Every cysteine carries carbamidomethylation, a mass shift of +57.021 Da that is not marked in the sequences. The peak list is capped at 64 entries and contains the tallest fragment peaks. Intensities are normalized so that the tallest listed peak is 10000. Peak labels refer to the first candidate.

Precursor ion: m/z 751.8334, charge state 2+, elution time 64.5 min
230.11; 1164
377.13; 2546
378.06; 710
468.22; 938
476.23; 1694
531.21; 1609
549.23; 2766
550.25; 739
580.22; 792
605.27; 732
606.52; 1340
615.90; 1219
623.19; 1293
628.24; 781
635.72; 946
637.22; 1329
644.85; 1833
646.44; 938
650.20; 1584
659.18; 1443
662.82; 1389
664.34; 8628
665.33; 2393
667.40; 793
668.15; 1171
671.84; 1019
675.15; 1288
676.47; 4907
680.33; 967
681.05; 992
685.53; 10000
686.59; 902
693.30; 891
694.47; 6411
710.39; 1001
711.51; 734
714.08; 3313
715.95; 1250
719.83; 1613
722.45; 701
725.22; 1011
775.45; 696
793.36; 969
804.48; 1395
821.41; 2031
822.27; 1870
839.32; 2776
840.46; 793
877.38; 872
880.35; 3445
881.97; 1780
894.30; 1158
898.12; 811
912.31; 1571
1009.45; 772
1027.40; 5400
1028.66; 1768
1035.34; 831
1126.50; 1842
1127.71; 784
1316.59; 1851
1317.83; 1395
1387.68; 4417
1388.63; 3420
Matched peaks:
y5	468.22
y7 +PV	664.34
y8 +E	793.36
y9 +S	880.35
y10 +M(+15.99)	1027.40
y11 +V	1126.50
y12 2+ +F	637.22
y13 +N	1387.68
b2 +DN	230.11
b3 +F	377.13
b4 +V	476.23
b5 +M(+15.99)	623.19
b6 +S	710.39
b7 +E	839.32
b9 +PV	1035.34
b12 +HGS	1316.59
y6-H2O	549.23
y8-H2O	775.45
y10-H2O	1009.45
y12-H2O 2+	628.24
b5-H2O	605.27
b6-NH3	693.30
b7-H2O	821.41
y13-H2O 2+ or b13-H2O 2+	685.53
y13 2+ or b13 2+	694.47
b3 M+1	378.06
y7 M+1	665.33
b7 M+1	840.46
y13 M+1	1388.63
Potential peptides:
1. DNFVM(+15.99)SEPVHGSAP: 98%
PTMs: oxidation on M5
Chemical formula: C64H95N17O23S
Monoisotopic mass: 1501.6507 Da
Protein: Homoisocitrate dehydrogenase (lys12, O14104)
Organism: Schizosaccharomyces pombe
Observed mass: 1501.652 Da
Order not shown by the fragments: P8-V9, H10-S12, A13-P14

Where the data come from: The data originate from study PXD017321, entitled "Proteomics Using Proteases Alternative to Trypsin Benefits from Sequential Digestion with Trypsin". Sampled organism(s): Schizosaccharomyces pombe OY26. Sample details: strain: oy26; material: whole cell lysate; extract: in-gel digest with AspN. Digested with Asp-N. Spectra were acquired by CID fragmentation; the instrument was LTQ Orbitrap Elite. The fragment scans are low resolution (about ±0.5 m/z).